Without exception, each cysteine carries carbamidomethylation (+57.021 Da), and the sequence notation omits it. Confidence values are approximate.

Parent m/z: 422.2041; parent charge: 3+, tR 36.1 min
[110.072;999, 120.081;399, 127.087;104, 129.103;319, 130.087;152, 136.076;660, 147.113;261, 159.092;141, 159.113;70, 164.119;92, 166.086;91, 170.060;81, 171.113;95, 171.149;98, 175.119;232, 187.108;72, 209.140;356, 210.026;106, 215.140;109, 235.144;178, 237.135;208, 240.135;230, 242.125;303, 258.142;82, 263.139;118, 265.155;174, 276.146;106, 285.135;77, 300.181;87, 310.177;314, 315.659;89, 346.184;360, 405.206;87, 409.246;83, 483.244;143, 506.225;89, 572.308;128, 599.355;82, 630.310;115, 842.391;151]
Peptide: HVWPDFHGNR (confidence 99%)
Molecular formula: C58H77N19O14; Mass error: +0.6 ppm; Cleavages seen: 6 of 9; Protein match: FGGY carbohydrate kinase domain-containing protein (FGGY, Q96C11); Location: 387-396; Taxon: Homo sapiens; Residues whose order the peaks leave open: H1-V2, P4-D5, G8-N9
Interpreted peaks: 110.072 = immonium H, 120.081 = immonium F, 159.092 = immonium W, 175.119 = y1, 209.140 = a2, 237.135 = b2, 242.125 = y4++, 285.135 = int. FH, 315.659 = y5++, 346.184 = y3, 405.206 = b3-H2O, 483.244 = y4, 506.225 = y8-NH3++, 630.310 = y5, 842.391 = y7

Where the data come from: The specimen is from Homo sapiens. Experimental condition: material: liver tissue; method: LC-MS/MS, Q Exactive HF. Ion dissociation was performed by HCD.